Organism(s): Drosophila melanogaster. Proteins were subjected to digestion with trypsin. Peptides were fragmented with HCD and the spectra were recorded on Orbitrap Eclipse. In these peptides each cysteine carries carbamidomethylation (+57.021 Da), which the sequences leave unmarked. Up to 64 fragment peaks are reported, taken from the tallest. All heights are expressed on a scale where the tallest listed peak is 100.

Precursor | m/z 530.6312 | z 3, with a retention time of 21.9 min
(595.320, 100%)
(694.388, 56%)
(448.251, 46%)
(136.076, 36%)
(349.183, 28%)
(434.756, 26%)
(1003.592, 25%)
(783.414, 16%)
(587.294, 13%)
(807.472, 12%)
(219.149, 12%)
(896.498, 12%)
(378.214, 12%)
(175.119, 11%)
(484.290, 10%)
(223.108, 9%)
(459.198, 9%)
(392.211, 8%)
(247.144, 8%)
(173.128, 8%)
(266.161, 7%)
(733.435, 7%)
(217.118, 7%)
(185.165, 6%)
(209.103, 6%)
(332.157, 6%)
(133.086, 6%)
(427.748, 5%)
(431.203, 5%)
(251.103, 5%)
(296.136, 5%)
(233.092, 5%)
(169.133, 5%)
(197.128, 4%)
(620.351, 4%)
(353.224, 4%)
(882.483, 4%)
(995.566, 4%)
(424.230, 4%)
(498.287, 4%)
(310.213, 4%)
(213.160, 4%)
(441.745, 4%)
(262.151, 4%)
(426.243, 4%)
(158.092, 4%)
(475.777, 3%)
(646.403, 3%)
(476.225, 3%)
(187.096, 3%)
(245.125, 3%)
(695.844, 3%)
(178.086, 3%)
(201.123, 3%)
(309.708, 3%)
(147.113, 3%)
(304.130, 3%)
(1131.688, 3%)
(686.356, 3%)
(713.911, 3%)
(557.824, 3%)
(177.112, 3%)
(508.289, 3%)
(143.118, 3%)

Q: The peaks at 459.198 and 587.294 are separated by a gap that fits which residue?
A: The spacing of 128.096 matches lysine (K), whose residue mass is 128.095.

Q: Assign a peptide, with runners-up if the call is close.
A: YSAHKPVIVFVSSR (prob. 0.99)

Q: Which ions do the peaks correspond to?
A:
175.119 y(1)
262.151 y(2)
349.183 y(3)
448.251 y(4)
595.320 y(5)
694.388 y(6)
807.472 y(7)
1003.592 y(9)
1131.688 y(10)
713.911 y(13)++
251.103 b(2)
459.198 b(4)
587.294 b(5)
783.414 b(7)
392.211 b(7)++
896.498 b(8)
995.566 b(9)
498.287 b(9)++
158.092 y(1)-NH3
245.125 y(2)-NH3
332.157 y(3)-NH3
233.092 b(2)-H2O
304.130 b(3)-H2O
223.108 a(2)
431.203 a(4)
169.133 PV-CO internal
185.165 VI-CO internal
197.128 PV internal
209.103 AH internal
213.160 VI internal
219.149 VF-CO internal
247.144 VF internal
266.161 HK internal
296.136 SAH internal
310.213 PVI internal
424.230 SAHK internal
136.076 imm(Y)

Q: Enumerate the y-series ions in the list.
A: y1, y2, y3, y4, y5, y6, y7, y9, y10 and y13.

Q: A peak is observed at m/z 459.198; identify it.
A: The peak at m/z 459.198 belongs to b(4), i.e. the first 4 residues (YSAH), charge 1+.

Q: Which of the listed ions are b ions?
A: b2, b4, b5, b7, b8 and b9.